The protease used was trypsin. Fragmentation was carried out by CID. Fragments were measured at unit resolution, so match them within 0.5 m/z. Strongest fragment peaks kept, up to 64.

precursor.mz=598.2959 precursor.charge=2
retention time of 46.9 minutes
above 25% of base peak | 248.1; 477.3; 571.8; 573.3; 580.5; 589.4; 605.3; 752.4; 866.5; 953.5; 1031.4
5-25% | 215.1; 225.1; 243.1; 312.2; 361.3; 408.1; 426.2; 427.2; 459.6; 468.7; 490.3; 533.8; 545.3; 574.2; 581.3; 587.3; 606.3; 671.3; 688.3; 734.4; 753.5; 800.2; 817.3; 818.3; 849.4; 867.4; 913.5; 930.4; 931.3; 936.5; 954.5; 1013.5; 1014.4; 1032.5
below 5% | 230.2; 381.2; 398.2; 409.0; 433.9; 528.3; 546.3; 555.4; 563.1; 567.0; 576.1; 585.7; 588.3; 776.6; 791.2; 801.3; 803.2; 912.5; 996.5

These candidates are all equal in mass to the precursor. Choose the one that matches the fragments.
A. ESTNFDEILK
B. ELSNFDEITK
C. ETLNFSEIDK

Final answer: B, ELSNFDEITK.

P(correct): 0.99
Interpreted peaks: 248.1 y2 | 361.3 y3 | 490.3 y4 | 605.3 y5 | 752.4 y6 | 866.5 y7 | 433.9 y7++ | 953.5 y8 | 477.3 y8++ | 533.8 y9++ | 243.1 b2 | 230.2 y2-H2O | 587.3 y5-H2O | 734.4 y6-H2O | 849.4 y7-NH3 | 936.5 y8-NH3 | 225.1 b2-H2O | 312.2 b3-H2O | 426.2 b4-H2O | 573.3 b5-H2O | 688.3 b6-H2O | 817.3 b7-H2O | 930.4 b8-H2O | 1031.4 b9-H2O | 215.1 a2 | 589.4 p-H2O++ | 606.3 y5 iso1 | 753.5 y6 iso1 | 867.4 y7 iso1 | 931.3 b8-H2O iso1 | 954.5 y8 iso1